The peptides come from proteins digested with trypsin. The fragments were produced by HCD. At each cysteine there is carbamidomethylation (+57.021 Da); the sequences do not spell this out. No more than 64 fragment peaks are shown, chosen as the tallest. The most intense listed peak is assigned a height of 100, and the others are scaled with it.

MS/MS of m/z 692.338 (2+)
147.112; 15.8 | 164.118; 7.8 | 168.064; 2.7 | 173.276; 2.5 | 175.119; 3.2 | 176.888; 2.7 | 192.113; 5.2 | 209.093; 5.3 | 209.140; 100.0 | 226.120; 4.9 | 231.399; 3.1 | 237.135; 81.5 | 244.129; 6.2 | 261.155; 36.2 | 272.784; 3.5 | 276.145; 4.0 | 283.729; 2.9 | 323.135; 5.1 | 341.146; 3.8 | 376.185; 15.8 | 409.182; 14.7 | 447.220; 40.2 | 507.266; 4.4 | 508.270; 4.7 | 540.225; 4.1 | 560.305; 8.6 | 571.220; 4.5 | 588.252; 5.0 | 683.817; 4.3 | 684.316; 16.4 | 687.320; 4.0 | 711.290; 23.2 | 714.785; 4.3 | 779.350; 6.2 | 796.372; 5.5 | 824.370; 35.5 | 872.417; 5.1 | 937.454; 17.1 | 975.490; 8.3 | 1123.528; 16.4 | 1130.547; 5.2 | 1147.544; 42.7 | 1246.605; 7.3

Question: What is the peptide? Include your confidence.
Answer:
#1 HVGDMGNLIADNK: high

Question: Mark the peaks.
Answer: 147.112: y1+; 209.140: a2+; 237.135: b2+; 244.129: y2-NH3+; 261.155: y2+; 276.145: b3-H2O+; 376.185: y3+; 409.182: b4+; 447.220: y4+; 540.225: b5+; 560.305: y5+; 683.817: precursor-NH3++; 711.290: b7+; 796.372: a8+; 824.370: b8+; 937.454: b9+; 975.490: y9+; 1123.528: b11+; 1147.544: y11+; 1246.605: y12+

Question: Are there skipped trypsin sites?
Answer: There are none.

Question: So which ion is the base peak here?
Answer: That's a2+ at m/z 209.140, in other words the first 2 residues (HV), charge 1+, minus CO.

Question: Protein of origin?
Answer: Superoxide dismutase [Cu-Zn] (B9G79_16845, A0A1Z3NCG7, Bdellovibrio bacteriovorus), residues 122 to 134.